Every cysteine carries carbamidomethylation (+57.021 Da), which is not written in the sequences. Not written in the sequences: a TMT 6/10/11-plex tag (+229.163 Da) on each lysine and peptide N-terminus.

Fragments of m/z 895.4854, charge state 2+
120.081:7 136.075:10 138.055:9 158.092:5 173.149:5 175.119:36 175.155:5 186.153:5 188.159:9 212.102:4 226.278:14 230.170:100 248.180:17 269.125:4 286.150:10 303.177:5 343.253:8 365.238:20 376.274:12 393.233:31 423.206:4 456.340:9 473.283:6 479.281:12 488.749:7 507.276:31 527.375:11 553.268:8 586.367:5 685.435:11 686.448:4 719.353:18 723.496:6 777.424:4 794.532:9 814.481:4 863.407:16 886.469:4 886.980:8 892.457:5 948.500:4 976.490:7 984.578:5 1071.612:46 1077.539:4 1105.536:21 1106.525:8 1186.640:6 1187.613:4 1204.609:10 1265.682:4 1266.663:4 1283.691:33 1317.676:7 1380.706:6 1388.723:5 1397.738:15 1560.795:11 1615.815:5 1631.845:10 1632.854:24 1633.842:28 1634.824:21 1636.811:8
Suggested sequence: YNPDSGLEVLAVQR (confident)
Mods: only the fixed ones
Monoisotopic mass: 1788.9573 Da
Mass error: -0.6 ppm
Matched intensity: 64%
Backbone bonds with an ion: 13 of 13
Protein match: ATP-dependent RNA helicase DHX33 (DHX33, Q9H6R0)
Residues: 380-393
Neutral mass: 1788.956 Da
Order not fixed by the main ion series: none
Peak labels:
- y1, 175.119
- y2, 303.177
- y4, 473.283
- y5, 586.367
- y6, 685.435
- y7, 814.481
- y9, 984.578
- y10, 1071.612
- y11, 1186.640
- y12, 1283.691
- y13, 1397.738
- b1, 393.233
- b2, 507.276
- b4, 719.353
- b6, 863.407
- b7, 976.490
- b8, 1105.536
- b9, 1204.609
- b10, 1317.676
- b11, 1388.723
- y1-NH3, 158.092
- y2-NH3, 286.150
- y12-H2O, 1265.682
- y12-NH3, 1266.663
- y13-NH3, 1380.706
- a1, 365.238
- a2, 479.281
- a7, 948.500
- a8, 1077.539
- precursor-NH3^2, 886.980
- internal NP, 212.102
- imm(Y), 136.075
- whole tag, 230.170

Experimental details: The sample was prepared from Homo sapiens. Experimental condition: strain: SaOS-2; material: osteosarcoma cells; tmt mix: MST4 overexpression and empty vector control, three replicates each. Enzyme used for proteolysis: trypsin. Precursors were fragmented using HCD; instrument: Orbitrap Fusion.